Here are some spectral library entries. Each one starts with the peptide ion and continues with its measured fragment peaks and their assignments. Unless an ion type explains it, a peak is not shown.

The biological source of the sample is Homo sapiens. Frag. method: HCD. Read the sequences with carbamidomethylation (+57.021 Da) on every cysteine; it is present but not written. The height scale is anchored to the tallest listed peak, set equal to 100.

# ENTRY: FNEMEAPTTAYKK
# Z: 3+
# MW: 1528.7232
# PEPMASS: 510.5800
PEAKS
120.081 | 100 F immonium
129.103 | 46 y1-H2O
130.086 | 12 y1-NH3
136.076 | 15 Y immonium
141.103 | 3 int. AP-CO
147.113 | 14 y1
169.097 | 4 int. AP
201.087 | 5 int. EA
226.082 | 4 int. NE-H2O
233.096 | 13 int. EM-CO
243.079 | 6 int. EM-H2O
244.093 | 12 int. NE
245.094 | 19 b2-NH3
261.091 | 11 int. EM
262.117 | 21 b2
275.209 | 6 y2
292.165 | 20 int. YK
374.134 | 13 b3-NH3
391.161 | 5 b3
404.733 | 15 y7²⁺
429.179 | 14 int. MEAP
438.272 | 16 y3
534.254 | 5 int. PTTAY
610.357 | 16 y5
662.356 | 4 int. PTTAYK
711.405 | 15 y6
790.449 | 6 y7-H2O
808.460 | 42 y7
879.492 | 14 y8
1008.539 | 5 y9
Reliability: firm, 99%

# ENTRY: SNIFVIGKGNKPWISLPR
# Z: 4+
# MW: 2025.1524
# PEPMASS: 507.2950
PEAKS
120.081 | 100 F immonium
173.128 | 8 int. IS-CO
183.113 | 7 int. IS-H2O
185.056 | 25 b2-NH3
185.165 | 40 int. VI-CO
186.124 | 25 int. GK
201.123 | 24 int. IS
202.082 | 99 b2
213.160 | 7 int. VI
219.149 | 51 int. FV-CO
233.164 | 47 int. IF-CO
247.143 | 32 int. FV
255.144 | 7 y2-NH3
261.159 | 36 int. IF
272.171 | 14 y2
284.139 | 14 int. PW
298.139 | 6 b3-NH3
434.753 | 16 y7²⁺
451.597 | 19 y12³⁺
472.287 | 56 y4
489.292 | 37 y13³⁺
522.315 | 22 y14³⁺
571.337 | 17 y15³⁺
571.673 | 24 y15³⁺ iso1
584.335 | 23 y10²⁺
585.371 | 37 y5
648.380 | 19 y11²⁺
668.379 | 12 y12-NH3²⁺
676.892 | 94 y12²⁺
733.434 | 59 y13²⁺
771.445 | 14 y6
782.969 | 29 y14²⁺
868.503 | 98 y7
1167.652 | 14 y10
Reliability: firm, 99%